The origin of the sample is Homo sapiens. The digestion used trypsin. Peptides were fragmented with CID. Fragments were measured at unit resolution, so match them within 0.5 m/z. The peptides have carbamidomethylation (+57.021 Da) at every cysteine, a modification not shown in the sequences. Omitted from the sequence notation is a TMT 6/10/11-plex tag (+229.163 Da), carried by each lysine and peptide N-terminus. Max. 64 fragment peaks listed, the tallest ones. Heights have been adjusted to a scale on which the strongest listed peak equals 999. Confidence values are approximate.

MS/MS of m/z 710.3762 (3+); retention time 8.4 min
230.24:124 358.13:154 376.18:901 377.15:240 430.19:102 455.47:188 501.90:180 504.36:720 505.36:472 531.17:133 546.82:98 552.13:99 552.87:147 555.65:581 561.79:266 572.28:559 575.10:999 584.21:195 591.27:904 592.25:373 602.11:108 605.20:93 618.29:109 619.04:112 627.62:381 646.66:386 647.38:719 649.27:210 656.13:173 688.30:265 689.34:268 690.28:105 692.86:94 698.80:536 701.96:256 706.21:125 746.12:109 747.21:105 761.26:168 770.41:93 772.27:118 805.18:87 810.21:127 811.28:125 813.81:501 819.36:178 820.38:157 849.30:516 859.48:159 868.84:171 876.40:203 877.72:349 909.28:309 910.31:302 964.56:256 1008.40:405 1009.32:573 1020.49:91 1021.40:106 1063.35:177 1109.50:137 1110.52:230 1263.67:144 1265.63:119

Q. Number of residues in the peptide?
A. Number of residues: 16.

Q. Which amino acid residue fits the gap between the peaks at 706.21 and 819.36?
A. The match is leucine or isoleucine (L/I): gap 113.15, residue mass 113.08.

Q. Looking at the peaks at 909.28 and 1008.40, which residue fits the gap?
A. The spacing comes out at 99.12. That corresponds to valine (V), residue mass 99.07.

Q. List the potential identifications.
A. YSNSEVVTGSGLDSQK
P(correct): 0.99

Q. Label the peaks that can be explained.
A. 376.18: y1; 504.36: y2; 591.27: y3; 706.21: y4; 819.36: y5; 876.40: y6; 1020.49: y8; 561.79: y9++; 810.21: b5; 909.28: b6; 1008.40: b7; 1109.50: b8; 555.65: b8++; 584.21: b9++; 627.62: b10++; 813.81: b14++; 877.72: b15++; 688.30: y4-H2O; 618.29: b10-H2O++; 646.66: b11-H2O++; 377.15: y1 iso1; 592.25: y3 iso1